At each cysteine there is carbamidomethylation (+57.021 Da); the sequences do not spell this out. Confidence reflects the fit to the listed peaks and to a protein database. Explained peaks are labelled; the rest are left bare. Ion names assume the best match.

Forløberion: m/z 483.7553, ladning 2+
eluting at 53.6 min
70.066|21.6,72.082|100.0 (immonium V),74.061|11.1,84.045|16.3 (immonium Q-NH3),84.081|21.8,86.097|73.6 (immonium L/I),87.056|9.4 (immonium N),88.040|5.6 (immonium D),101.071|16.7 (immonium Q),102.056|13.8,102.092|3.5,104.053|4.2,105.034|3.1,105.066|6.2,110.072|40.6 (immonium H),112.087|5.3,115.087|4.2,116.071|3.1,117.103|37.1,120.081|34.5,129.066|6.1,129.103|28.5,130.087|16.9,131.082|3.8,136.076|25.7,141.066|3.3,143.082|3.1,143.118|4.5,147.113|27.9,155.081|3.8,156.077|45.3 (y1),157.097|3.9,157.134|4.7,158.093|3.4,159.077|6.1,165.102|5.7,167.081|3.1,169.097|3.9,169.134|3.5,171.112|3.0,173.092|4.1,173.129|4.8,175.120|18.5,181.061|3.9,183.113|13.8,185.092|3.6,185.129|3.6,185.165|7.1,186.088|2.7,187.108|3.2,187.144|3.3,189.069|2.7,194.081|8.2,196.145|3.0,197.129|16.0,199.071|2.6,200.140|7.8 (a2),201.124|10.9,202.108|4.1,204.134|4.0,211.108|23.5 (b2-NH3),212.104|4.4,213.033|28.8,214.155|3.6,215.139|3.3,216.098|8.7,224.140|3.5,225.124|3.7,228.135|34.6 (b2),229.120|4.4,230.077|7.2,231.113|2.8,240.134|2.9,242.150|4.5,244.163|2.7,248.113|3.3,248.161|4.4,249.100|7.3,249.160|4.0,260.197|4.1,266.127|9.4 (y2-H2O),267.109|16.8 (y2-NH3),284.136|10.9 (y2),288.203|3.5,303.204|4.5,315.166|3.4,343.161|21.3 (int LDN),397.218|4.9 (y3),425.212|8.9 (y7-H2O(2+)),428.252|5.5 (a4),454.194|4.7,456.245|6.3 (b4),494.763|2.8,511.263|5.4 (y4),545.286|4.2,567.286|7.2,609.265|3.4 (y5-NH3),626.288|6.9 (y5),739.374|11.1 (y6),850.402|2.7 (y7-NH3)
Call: VQLDNLQH - 99%
PTMs: none
Calculated mass: 965.4930 Da
Error: +3.1 ppm
Species: Caenorhabditis elegans
Order not shown by the fragments: V1-Q2

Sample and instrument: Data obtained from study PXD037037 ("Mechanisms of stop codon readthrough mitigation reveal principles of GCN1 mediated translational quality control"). The study covers Caenorhabditis elegans and Homo sapiens. Enzyme: trypsin. The mass spectrometer used was Q Exactive HF, with HCD as the fragmentation method.